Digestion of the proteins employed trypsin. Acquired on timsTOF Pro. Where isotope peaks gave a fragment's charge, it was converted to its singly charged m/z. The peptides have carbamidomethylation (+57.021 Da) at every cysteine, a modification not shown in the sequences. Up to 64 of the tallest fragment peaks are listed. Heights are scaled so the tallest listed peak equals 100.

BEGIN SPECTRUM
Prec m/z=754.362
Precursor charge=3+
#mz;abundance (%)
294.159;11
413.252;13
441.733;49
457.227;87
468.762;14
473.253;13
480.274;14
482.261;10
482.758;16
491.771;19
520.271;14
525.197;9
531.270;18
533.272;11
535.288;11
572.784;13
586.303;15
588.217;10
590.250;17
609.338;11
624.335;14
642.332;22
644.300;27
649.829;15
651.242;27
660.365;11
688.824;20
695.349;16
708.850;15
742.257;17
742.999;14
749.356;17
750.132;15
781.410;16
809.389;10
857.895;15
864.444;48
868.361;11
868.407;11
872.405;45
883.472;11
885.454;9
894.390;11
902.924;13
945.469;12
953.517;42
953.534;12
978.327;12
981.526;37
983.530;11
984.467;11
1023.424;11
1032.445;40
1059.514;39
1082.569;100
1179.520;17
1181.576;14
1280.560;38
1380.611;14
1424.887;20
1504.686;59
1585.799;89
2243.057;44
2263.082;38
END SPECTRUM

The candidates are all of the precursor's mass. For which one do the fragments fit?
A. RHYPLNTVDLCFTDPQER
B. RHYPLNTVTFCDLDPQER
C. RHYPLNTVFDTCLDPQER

RHYPLNTVTFCDLDPQER, option B.

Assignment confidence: almost certain
Annotation:
  441.73 b7++
  457.23 b3+
  482.26 b8-H2O++
  482.76 b8-NH3++
  533.27 b9-NH3++
  590.25 y9++
  644.30 y5+
  695.35 b11++
  781.41 b6+
  809.39 b13++
  857.90 b14-H2O++
  864.44 b7-H2O+
  872.41 y7+
  902.92 y15++
  953.53 a8+
  981.53 b8+
  984.47 y16++
  1032.45 y8+
  1082.57 b9+
  1179.52 y9+
  1280.56 y10+
  1504.69 b12+